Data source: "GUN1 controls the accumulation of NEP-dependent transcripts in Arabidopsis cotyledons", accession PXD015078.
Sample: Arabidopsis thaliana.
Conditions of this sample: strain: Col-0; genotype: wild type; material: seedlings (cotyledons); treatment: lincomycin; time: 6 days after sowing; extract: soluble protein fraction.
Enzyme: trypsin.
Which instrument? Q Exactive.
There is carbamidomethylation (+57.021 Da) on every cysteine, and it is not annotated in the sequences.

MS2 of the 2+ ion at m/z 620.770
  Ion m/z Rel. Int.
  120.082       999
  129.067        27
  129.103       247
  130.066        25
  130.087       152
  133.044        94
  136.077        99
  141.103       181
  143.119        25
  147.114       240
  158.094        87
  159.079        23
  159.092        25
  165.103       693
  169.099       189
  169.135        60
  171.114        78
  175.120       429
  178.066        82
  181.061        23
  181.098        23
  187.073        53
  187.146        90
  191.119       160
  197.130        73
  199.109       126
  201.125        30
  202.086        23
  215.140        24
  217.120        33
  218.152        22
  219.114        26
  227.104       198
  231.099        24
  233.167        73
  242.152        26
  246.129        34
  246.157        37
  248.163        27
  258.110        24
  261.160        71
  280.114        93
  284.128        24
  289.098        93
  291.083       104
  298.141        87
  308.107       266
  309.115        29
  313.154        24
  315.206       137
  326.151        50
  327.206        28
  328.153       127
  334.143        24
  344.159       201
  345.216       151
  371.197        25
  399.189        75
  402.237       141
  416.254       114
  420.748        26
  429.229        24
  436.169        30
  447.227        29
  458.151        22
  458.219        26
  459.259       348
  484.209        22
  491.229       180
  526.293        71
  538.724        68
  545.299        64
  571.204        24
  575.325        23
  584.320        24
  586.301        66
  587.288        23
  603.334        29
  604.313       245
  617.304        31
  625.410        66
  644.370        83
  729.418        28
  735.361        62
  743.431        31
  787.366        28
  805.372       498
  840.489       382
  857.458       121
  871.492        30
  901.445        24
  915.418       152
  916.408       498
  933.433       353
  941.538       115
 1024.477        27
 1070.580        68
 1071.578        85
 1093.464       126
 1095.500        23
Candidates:
1) FCQWCGGPTK: 0.99
Monoisotopic mass: 1239.5165 Da; Intensity explained: 42%; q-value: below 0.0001; Precursor neutral mass: 1239.525 Da; Order not fixed by the main ion series: W4-C5
Labelled peaks:
y(1): 147.114
y(2): 248.163
y(3): 345.216
y(4): 402.237
y(5): 459.259
y(7): 805.372
y(8): 933.433
y(9): 1093.464
b(2): 308.107
b(3): 436.169
y(1)-H2O: 129.103
y(1)-NH3: 130.087
y(3)-H2O: 327.206
y(7)-H2O: 787.366
y(8)-H2O: 915.418
y(8)-NH3: 916.408
y(8)-H2O++: 458.219
y(9)-NH3++: 538.724
a(2): 280.114
internal GGPT: 313.154
immonium F: 120.082
immonium C(cam): 133.044
immonium W: 159.092